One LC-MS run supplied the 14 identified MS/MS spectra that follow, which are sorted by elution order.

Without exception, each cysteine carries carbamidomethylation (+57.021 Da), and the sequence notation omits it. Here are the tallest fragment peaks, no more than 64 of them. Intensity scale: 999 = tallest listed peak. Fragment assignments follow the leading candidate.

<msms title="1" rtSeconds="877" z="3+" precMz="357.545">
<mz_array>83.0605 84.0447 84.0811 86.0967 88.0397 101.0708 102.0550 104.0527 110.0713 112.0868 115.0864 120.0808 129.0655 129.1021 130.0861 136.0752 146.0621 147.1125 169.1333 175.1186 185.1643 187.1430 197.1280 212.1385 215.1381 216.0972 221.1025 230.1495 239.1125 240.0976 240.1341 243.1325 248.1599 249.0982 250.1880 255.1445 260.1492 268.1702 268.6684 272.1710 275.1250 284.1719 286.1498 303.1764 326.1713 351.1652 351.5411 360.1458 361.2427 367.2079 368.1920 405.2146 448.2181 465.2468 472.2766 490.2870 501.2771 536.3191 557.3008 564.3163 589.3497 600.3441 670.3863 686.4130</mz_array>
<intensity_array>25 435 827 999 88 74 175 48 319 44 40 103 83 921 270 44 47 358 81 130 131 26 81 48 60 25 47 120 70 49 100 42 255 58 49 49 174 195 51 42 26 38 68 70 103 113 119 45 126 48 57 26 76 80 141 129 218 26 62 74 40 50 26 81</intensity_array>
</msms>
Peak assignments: 86.10 [L/I immonium]; 129.10 [y1-H2O]; 84.08 [K-NH3 immonium]; 84.04 [E-H2O immonium]; 147.11 [y1]; 130.09 [y1-NH3]; 248.16 [y2]; 102.06 [E immonium]; 472.28 [y4-H2O]; 490.29 [y4]; 361.24 [y3]; 230.15 [y2-H2O]; 351.54 [parent-H2O 3+]; 326.17 [internal-PVE]; 686.41 [y6]; 465.25 [b4-NH3]; 101.07 [a1]; 564.32 [b5-NH3]; 239.11 [b2-H2O]; 368.19 [b3-NH3]; 240.10 [b2-NH3]; 367.21 [b3-H2O]; 272.17 [y7 3+]; 589.35 [y5]
Best candidate: QQKPVELTK, probability 0.99
PTMs: none | Order taken from the database: none

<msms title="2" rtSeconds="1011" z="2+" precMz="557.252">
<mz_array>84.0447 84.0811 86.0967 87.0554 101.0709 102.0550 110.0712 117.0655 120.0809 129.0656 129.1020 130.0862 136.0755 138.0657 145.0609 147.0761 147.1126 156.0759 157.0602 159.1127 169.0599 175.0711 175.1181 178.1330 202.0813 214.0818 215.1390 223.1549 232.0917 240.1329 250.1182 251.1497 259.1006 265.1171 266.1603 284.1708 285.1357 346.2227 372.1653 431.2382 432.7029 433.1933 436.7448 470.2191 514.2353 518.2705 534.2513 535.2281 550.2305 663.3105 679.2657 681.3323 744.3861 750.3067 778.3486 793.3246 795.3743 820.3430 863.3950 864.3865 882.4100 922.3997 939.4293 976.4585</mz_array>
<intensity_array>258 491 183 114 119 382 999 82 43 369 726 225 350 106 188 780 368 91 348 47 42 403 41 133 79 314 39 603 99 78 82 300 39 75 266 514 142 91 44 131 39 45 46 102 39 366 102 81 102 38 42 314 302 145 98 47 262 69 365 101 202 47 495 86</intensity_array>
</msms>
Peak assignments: 110.07 [H immonium]; 147.08 [a2]; 129.10 [y1-H2O]; 284.17 [y2]; 939.43 [y8]; 84.08 [K-NH3 immonium]; 175.07 [b2]; 147.11 [y1]; 518.27 [y4]; 136.08 [Y immonium]; 157.06 [b2-H2O]; 681.33 [y5]; 214.08 [b3-H2O]; 266.16 [y2-H2O]; 795.37 [y6]; 130.09 [y1-NH3]; 882.41 [y7]; 145.06 [internal-SG]; 285.14 [internal-FH]; 431.24 [y3]; 87.06 [N immonium]; 470.22 [y8 2+]; 232.09 [b3]; 778.35 [y6-NH3]; 117.07 [internal-SG-CO]; 535.23 [internal-YSFH]; 202.08 [internal-SN]; 922.40 [y8-NH3]; 433.19 [y7-NH3 2+]; 372.17 [internal-SFH]; 120.08 [F immonium]; 259.10 [internal-GSN]; 432.70 [y7-H2O 2+]
Best candidate: SSGSNYSFHK, probability 0.99
PTMs: none | Order taken from the database: none

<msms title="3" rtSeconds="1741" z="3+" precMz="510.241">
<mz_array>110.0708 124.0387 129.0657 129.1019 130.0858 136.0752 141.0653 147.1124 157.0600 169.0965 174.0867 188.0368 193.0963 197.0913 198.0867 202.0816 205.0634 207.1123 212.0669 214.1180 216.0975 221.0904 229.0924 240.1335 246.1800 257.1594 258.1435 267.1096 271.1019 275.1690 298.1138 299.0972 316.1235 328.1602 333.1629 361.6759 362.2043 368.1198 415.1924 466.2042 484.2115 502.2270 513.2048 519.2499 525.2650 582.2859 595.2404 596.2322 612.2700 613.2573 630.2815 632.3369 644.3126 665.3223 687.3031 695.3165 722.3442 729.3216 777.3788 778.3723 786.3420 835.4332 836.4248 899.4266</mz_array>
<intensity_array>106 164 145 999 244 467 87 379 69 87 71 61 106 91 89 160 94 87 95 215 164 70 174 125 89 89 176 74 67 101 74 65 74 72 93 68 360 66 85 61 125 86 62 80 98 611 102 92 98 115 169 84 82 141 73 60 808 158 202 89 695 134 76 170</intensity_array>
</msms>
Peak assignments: 129.10 [y1-H2O]; 722.34 [y7-CH4SO]; 786.34 [y7]; 582.29 [y5]; 136.08 [Y immonium]; 147.11 [y1]; 362.20 [y3]; 130.09 [y1-NH3]; 214.12 [b2]; 258.14 [y2-NH3]; 229.09 [internal-NN]; 899.43 [y8]; 630.28 [b6]; 216.10 [internal-SQ]; 202.08 [internal-NS]; 729.32 [y6]; 665.32 [y6-CH4SO]; 835.43 [y8-CH4SO]; 484.21 [b5-H2O]; 613.26 [b6-NH3]; 193.10 [internal-GY-CO]; 275.17 [y2]; 525.27 [y4]; 612.27 [b6-H2O]; 205.06 [internal-GM[Oxidation]]; 197.09 [b2-NH3]; 198.09 [internal-SQ-H2O]; 257.16 [y2-H2O]; 502.23 [b5]; 415.19 [b4]; 316.12 [internal-NNS]; 298.11 [internal-NNS-H2O]; 328.16 [b3]; 174.09 [internal-NS-CO]; 221.09 [internal-GY]
Best candidate: VNNSSQIGM[Oxidation]GYSQK, probability 0.99
PTMs: oxidation on M9 | Order taken from the database: V1-N2

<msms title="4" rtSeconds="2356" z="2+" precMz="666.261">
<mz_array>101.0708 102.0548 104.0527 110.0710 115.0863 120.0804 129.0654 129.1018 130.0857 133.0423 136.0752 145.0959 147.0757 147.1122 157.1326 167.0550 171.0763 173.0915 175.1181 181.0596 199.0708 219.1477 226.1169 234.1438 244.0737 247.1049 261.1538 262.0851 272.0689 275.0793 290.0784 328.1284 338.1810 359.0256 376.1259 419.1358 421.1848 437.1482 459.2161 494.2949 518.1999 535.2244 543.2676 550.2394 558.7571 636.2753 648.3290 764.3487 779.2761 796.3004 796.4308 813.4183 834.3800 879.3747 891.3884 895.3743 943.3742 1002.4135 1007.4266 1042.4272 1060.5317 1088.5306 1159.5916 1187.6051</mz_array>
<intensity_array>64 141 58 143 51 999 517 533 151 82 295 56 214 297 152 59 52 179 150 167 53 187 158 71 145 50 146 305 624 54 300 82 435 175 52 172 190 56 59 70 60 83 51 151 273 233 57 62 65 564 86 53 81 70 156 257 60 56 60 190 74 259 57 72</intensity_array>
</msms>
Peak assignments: 120.08 [F immonium]; 272.07 [b2-H2O]; 796.30 [y6]; 129.10 [y1-H2O]; 262.09 [a2]; 290.08 [b2]; 147.11 [y1]; 895.37 [y7]; 636.28 [y5]; 1042.43 [y8]; 421.18 [y3]; 419.14 [b3-H2O]; 130.09 [y1-NH3]; 261.15 [y2]; 102.05 [a1]; 535.22 [y4]; 133.04 [C(cam) immonium]; 779.28 [b6-H2O]; 518.20 [b4-H2O]; 437.15 [b3]; 275.08 [internal-NC]; 376.13 [internal-CTN]
Best candidate: ECFVCTNCNK, probability 0.99
PTMs: only the fixed ones | Order taken from the database: E1-C2

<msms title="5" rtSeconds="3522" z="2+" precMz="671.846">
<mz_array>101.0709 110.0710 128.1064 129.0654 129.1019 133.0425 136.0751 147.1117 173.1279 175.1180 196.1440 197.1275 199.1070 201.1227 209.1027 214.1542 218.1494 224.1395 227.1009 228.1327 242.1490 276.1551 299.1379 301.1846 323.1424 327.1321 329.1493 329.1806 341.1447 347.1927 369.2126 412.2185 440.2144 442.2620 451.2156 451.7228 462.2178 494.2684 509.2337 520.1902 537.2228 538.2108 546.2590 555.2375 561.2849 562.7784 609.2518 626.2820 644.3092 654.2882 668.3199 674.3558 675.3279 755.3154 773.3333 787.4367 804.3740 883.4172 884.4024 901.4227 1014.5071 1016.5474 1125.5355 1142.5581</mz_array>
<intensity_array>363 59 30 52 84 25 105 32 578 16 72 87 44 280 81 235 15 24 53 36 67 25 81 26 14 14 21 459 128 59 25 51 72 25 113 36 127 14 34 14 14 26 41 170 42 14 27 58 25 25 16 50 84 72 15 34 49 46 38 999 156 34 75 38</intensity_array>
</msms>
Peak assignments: 901.42 [y8]; 173.13 [a2]; 329.18 [b3]; 101.07 [Q immonium]; 201.12 [b2]; 214.15 [internal-QI-CO]; 555.24 [internal-PENVD]; 1014.51 [y9]; 341.14 [internal-PEN]; 462.22 [y4]; 451.22 [y8 2+]; 675.33 [y6]; 129.10 [y1-H2O]; 1125.54 [y10-NH3]; 440.21 [internal-PENV]; 242.15 [internal-QI]; 347.19 [y3]; 227.10 [internal-PE]; 804.37 [y7]; 883.42 [y8-H2O]; 199.11 [internal-PE-CO]; 561.28 [y5]; 1142.56 [y10]; 884.40 [y8-NH3]; 228.13 [internal-VQ]; 147.11 [y1]; 301.18 [a3]; 276.16 [y2]; 442.26 [b4]; 562.78 [y10-H2O 2+]
Best candidate: TVQIPENVDAEK, probability 0.99
PTMs: none | Order taken from the database: T1-V2

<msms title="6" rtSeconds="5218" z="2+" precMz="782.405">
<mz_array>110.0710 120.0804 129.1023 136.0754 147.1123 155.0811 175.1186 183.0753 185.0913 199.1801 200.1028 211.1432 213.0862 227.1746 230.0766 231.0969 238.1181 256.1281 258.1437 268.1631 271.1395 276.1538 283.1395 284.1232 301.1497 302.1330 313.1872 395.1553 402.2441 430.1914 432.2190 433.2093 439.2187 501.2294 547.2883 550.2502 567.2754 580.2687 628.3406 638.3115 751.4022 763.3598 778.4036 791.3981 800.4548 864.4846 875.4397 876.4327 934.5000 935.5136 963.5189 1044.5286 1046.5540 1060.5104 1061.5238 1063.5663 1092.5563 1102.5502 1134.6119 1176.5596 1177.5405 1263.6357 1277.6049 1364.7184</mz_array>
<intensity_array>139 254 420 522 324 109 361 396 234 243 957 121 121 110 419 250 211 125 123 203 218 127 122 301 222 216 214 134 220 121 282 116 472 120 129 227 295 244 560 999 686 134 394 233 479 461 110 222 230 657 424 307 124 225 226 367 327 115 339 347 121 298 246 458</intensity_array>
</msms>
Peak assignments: 638.31 [y5]; 200.10 [b2]; 751.40 [y6]; 935.51 [y8]; 136.08 [Y immonium]; 439.22 [y3]; 864.48 [y7]; 1364.72 [y12]; 129.10 [y1-H2O]; 183.08 [b2-NH3]; 1063.57 [y9]; 1134.61 [y10]; 147.11 [y1]; 284.12 [b3-NH3]; 1263.64 [y11]; 567.28 [y4]; 231.10 [internal-TE]; 199.18 [internal-II-CO]; 550.25 [y4-NH3]; 301.15 [b3]; 271.14 [internal-AQA]; 302.13 [internal-TEA]; 313.19 [internal-QAI]; 276.15 [y2]; 1046.55 [y9-NH3]; 258.14 [y2-H2O]; 283.14 [b3-H2O]; 213.09 [internal-TE-H2O]; 430.19 [b4]; 501.23 [b5]; 227.17 [internal-II]
Best candidate: AQTEAQAIIAQYEK, probability 0.99
PTMs: none | Order taken from the database: A1-Q2

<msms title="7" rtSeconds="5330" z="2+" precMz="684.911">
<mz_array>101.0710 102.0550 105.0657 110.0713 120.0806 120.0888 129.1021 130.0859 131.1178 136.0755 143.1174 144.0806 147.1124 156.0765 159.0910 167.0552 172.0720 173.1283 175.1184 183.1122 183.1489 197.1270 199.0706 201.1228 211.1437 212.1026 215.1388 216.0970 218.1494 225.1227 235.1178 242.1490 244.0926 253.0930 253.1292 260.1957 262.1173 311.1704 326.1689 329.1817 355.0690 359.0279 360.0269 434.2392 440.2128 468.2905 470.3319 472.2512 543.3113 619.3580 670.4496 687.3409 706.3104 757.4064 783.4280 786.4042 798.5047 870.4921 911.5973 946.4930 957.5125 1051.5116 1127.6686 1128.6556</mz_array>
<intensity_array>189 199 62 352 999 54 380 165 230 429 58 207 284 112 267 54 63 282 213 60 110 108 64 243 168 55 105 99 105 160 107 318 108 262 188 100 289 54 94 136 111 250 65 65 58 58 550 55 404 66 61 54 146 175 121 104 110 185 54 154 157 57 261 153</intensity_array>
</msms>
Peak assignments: 470.33 [y4]; 129.10 [y1-H2O]; 242.15 [b2]; 147.11 [y1]; 1127.67 [y10]; 102.06 [E immonium]; 101.07 [Q immonium]; 130.09 [y1-NH3]; 225.12 [b2-NH3]; 329.18 [b3]; 798.50 [y7]; 786.40 [b7]; 260.20 [y2]; 619.36 [y11-H2O 2+]; 670.45 [y6]; 440.21 [b4-H2O]; 311.17 [b3-H2O]; 911.60 [y8]
Best candidate: IQSEIQSLPLIK, probability 0.99
PTMs: none | Order taken from the database: I1-Q2, P9-L10

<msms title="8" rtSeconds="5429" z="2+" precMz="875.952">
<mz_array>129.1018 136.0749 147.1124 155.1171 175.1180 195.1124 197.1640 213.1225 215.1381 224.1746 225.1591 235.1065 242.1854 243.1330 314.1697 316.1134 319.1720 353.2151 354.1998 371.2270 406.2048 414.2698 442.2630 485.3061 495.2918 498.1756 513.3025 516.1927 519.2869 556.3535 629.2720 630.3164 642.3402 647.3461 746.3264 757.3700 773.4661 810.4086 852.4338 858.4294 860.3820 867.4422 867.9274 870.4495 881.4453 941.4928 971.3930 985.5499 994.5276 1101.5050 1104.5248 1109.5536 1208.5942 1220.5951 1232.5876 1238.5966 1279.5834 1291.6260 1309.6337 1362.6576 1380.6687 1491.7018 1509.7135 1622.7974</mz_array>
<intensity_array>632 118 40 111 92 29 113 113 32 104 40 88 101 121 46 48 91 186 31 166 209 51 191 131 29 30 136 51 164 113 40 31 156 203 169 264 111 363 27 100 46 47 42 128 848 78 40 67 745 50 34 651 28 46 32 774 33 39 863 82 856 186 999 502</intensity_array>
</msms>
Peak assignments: 1509.71 [y14]; 1309.63 [y12]; 1380.67 [y13]; 881.45 [y8]; 1238.60 [y11]; 994.53 [y9]; 1109.55 [y10]; 1622.80 [y15]; 810.41 [y7]; 757.37 [b7]; 406.20 [y4]; 647.35 [y6]; 442.26 [b4]; 353.22 [b3-H2O]; 1491.70 [y14-H2O]; 371.23 [b3]; 519.29 [y5]; 642.34 [b6]; 513.30 [b5]; 485.31 [a5]; 870.45 [b8]; 243.13 [internal-LE]; 136.07 [Y immonium]; 224.17 [b2-H2O]; 242.19 [b2]; 175.12 [y1]; 319.17 [y3]; 235.11 [internal-AY]; 1362.66 [y13-H2O]; 941.49 [b9]; 414.27 [a4]; 316.11 [internal-AED]; 867.44 [parent-NH3 2+]; 314.17 [internal-LEA]; 1220.60 [y11-H2O]; 225.16 [b2-NH3]; 1291.63 [y12-H2O]; 215.14 [internal-LE-CO]; 630.32 [y6-NH3]; 354.20 [b3-NH3]; 495.29 [b5-H2O]
Best candidate: KLEAAEDIAYQLSGSR, probability 0.99
PTMs: none | Order taken from the database: G14-S15

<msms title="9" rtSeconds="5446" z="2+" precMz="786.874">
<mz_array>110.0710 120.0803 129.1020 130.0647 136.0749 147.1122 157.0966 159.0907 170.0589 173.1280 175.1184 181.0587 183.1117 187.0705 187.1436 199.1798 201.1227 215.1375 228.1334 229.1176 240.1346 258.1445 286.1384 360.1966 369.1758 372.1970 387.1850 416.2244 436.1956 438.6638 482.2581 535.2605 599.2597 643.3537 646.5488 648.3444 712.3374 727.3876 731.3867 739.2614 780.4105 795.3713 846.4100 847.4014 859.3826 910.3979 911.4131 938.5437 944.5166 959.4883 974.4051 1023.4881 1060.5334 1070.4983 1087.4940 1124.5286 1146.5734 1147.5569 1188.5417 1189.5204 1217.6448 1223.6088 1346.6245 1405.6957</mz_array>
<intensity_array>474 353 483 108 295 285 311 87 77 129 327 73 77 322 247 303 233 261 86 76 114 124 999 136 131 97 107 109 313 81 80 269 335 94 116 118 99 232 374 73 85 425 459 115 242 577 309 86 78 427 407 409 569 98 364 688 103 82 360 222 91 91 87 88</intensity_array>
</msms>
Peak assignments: 286.14 [b3]; 129.10 [a2]; 1023.49 [y9-CH4SO]; 974.41 [y8]; 1087.49 [y9]; 1188.54 [y10]; 599.26 [y5]; 175.12 [y1]; 436.20 [y4]; 157.10 [b2]; 136.07 [Y immonium]; 535.26 [y5-CH4SO]; 859.38 [y7]; 258.14 [a3]; 648.34 [y6-CH4SO]; 387.19 [internal-GEVT]; 712.34 [y6]; 372.20 [y4-CH4SO]; 1223.61 [y11-CH4SO]
Best candidate: VGEVTLDM[Oxidation]IYGGM[Oxidation]R, probability 0.99
PTMs: oxidation on M8 and oxidation on M13 | Order taken from the database: V1-G2, G11-M13

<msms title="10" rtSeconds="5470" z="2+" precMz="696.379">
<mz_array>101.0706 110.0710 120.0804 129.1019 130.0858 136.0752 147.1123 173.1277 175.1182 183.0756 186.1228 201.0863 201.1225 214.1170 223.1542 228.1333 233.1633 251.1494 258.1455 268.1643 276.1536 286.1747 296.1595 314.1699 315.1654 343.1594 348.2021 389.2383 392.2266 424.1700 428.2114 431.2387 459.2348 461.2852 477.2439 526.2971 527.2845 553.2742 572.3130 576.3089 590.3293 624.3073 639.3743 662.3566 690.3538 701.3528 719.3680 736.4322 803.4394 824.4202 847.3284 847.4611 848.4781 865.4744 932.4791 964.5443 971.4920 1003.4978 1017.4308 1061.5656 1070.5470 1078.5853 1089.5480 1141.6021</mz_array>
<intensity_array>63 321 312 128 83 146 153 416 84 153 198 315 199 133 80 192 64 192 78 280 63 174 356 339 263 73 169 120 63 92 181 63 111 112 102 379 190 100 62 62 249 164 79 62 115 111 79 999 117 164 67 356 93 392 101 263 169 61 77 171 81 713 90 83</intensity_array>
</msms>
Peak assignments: 736.43 [y6]; 1078.59 [y9]; 173.13 [internal-SI-CO]; 865.47 [y7]; 526.30 [y4]; 296.16 [b3-H2O]; 847.46 [y7-H2O]; 314.17 [b3]; 110.07 [H immonium]; 201.09 [b2]; 964.54 [y8]; 315.17 [internal-SIN]; 590.33 [internal-PLHLE]; 201.12 [internal-SI]; 186.12 [internal-NV-CO]; 228.13 [internal-IN]; 251.15 [internal-LH]; 527.28 [b5]; 428.21 [b4]; 286.17 [a3]; 1061.57 [y9-NH3]; 348.20 [internal-PLH]; 147.11 [y1]; 183.08 [b2-H2O]; 214.12 [internal-NV]; 129.10 [y1-H2O]; 389.24 [y3]; 461.29 [internal-PLHL]; 477.24 [internal-EPLH]; 130.09 [y1-NH3]; 223.15 [internal-LH-CO]; 639.37 [y5]; 258.15 [y2-H2O]; 343.16 [internal-NVE]; 276.15 [y2]
Best candidate: [Acetyl]-ASINVEPLHLEK, probability 0.99
PTMs: acetylation on the N-terminus | Order taken from the database: A1-S2
Likely also present: GREDM[Oxidation]NQVAVFSLATNYR, charge 3, m/z 696.34; its peaks: 175.12 [y1]; 553.27 [y4]; 624.31 [y5]; 824.42 [y7]; 847.33 [b7]; 971.49 [y8]; 1141.60 [y10]

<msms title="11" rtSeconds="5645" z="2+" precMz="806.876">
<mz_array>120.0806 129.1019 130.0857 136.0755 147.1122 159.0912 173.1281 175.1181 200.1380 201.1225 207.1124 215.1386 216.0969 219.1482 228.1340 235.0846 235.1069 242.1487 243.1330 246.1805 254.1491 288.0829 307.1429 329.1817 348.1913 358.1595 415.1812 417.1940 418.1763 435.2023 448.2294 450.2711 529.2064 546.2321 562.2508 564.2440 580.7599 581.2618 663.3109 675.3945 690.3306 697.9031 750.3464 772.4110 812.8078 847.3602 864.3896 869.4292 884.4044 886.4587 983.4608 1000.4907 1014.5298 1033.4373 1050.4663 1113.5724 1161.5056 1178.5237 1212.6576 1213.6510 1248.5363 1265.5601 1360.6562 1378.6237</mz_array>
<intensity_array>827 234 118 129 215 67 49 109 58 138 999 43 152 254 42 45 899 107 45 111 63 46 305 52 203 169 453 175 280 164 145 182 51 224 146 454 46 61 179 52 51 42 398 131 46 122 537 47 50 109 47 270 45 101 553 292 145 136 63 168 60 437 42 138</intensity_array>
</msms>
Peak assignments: 207.11 [a2]; 235.11 [b2]; 120.08 [F immonium]; 1050.47 [y8]; 864.39 [y7]; 564.24 [y4]; 1265.56 [y10]; 750.35 [y6]; 307.14 [y2]; 418.18 [y3-NH3]; 129.10 [y1-H2O]; 546.23 [y4-H2O]; 147.11 [y1]; 348.19 [b3]; 663.31 [y5]; 417.19 [y3-H2O]; 435.20 [y3]; 216.10 [internal-SQ]; 1161.51 [b10-NH3]; 1378.62 [y11]; 201.12 [internal-LS]; 1178.52 [y9]; 847.36 [y7-NH3]; 130.09 [y1-NH3]; 1033.44 [y8-NH3]; 159.09 [W immonium]; 581.26 [y9-H2O 2+ iso1]; 1248.54 [y10-NH3]; 329.18 [internal-LSQ]; 173.13 [internal-LS-CO]; 580.76 [y9-H2O 2+]
Best candidate: SFLSQWNSVEQCK, probability 0.99
PTMs: only the fixed ones | Order taken from the database: S1-F2

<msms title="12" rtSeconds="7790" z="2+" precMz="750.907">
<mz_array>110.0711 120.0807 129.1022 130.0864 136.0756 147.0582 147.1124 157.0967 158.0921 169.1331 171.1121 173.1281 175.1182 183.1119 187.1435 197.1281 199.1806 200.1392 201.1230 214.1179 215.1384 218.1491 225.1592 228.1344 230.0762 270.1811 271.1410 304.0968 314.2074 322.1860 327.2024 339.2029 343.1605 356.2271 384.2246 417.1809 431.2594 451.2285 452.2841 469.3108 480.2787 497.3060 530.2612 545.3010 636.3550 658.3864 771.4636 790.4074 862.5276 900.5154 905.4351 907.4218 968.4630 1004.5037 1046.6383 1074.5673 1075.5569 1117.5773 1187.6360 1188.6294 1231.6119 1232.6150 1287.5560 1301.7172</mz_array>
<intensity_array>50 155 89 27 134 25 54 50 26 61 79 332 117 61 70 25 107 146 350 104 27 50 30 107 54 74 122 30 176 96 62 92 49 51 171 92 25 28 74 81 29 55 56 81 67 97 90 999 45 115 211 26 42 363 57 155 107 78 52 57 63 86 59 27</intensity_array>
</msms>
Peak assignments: 790.41 [y6]; 1004.50 [y8]; 905.44 [y7]; 384.22 [b4]; 120.08 [F immonium]; 271.14 [internal-GVN]; 175.12 [y1]; 322.19 [y2]; 469.31 [a5]; 171.11 [b2]; 1117.58 [y9]; 270.18 [b3]; 327.20 [internal-VNI]; 497.31 [b5]; 356.23 [a4]; 480.28 [b5-NH3]; 451.23 [y3]; 158.09 [y1-NH3]
Best candidate: LGVNIVDPLEEFR, probability 0.99
PTMs: none | Order taken from the database: L1-G2, P8-E10

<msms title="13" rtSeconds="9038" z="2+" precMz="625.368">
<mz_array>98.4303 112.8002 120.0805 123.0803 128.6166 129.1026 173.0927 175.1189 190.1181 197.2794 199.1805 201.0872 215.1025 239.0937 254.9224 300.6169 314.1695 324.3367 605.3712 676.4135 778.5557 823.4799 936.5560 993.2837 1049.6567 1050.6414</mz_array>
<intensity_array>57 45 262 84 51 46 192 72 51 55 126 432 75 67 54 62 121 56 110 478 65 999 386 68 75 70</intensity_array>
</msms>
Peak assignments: 823.48 [y7]; 676.41 [y6]; 201.09 [b2]; 936.56 [y8]; 120.08 [F immonium]; 173.09 [a2]; 314.17 [b3]; 605.37 [y5]; 1049.66 [y9]; 175.12 [y1]
Best candidate: EALIFAFLGLR, probability 0.99
PTMs: none | Order taken from the database: E1-A2, F7-L10

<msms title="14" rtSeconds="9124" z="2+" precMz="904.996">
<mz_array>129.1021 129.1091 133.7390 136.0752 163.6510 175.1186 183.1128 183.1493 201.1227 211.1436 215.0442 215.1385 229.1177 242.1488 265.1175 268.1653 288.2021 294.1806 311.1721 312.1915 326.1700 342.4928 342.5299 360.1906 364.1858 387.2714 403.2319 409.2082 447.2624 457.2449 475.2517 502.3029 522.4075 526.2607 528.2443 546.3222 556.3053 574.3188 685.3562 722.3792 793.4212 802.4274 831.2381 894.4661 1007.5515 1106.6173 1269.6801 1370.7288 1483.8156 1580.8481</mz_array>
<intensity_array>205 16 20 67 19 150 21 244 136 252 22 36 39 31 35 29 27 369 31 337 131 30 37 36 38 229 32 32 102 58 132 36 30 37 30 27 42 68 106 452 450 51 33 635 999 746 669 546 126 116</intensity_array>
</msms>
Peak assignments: 1007.55 [y9]; 1106.62 [y10]; 1269.68 [y11]; 894.47 [y8]; 1370.73 [y12]; 722.38 [y6]; 793.42 [y7]; 294.18 [internal-PLT-H2O]; 312.19 [internal-PLT]; 211.14 [internal-LP]; 183.15 [internal-LP-CO]; 387.27 [y3]; 175.12 [y1]; 201.12 [a2]; 475.25 [internal-PLTY]; 326.17 [b3]; 1483.82 [y13]; 685.36 [b6-H2O]; 574.32 [internal-PLTYV]; 136.08 [Y immonium]; 802.43 [b7]; 229.12 [b2]; 364.19 [internal-TYV]; 215.14 [internal-LT]; 265.12 [internal-TY]; 288.20 [y2]
Best candidate: DLPLTYVLTAGYDVLR, probability 0.99
PTMs: none | Order taken from the database: D1-L2, G11-D13

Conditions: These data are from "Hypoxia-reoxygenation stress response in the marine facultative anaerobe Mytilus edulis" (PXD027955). The sample was taken from Mytilus edulis. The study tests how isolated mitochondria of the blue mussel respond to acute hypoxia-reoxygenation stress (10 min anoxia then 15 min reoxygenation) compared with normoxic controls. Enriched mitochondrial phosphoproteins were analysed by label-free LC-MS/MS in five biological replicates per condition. Sample conditions: material: digestive gland mitochondria; extract: phosphoprotein enrichment; treatment: normoxic control. Enzyme used for proteolysis: trypsin. Acquired on Q Exactive.